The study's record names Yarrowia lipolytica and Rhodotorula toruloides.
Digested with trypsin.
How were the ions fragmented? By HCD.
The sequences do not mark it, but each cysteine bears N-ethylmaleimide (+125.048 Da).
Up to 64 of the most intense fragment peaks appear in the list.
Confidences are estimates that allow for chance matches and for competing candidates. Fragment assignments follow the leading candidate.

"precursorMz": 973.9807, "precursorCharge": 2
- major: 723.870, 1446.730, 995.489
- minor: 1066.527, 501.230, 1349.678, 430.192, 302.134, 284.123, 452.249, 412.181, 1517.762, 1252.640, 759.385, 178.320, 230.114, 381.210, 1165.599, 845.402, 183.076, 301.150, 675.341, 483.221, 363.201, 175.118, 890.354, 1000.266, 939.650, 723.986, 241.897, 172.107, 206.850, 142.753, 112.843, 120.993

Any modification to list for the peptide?
Yes - acetylation on the N-terminus.

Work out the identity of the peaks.
175.118 is y1 +R | 995.489 is y9 | 1066.527 is y10 +A | 1165.599 is y11 +V | 1349.678 is y13 +PS | 675.341 is y13++ | 1446.730 is y14 +P | 723.870 is y14++ | 1517.762 is y15 +A | 759.385 is y15++ | 302.134 is b3 +[Acetyl]-SAT | 430.192 is b4 +Q | 501.230 is b5 +A | 183.076 is b2-H2O | 284.123 is b3-H2O | 412.181 is b4-H2O | 483.221 is b5-H2O | 230.114 is int TQ | 301.150 is int ATQ | 381.210 is int PPSV | 452.249 is int PPSVA

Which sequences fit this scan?
[Acetyl]-SATQAPPSVAPSGEEAIHR
How sure: very high
Lower-ranked matches: none

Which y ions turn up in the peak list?
y1, y9, y10, y11, y13, y14 and y15.

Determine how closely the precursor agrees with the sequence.
-1.3 ppm, based on a calculated m/z of 973.9820.

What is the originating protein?
2-(3-amino-3-carboxypropyl)histidine synthase subunit 2 (RHTO0S_06e09670g, A0A061AXZ8, Rhodotorula toruloides), residues 2 to 20; number of other genes with the same peptide: 1.

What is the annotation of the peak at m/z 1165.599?
Ion: y11. m/z: 1165.599. Corresponds to the last 11 residues (VAPSGEEAIHR), charge 1+.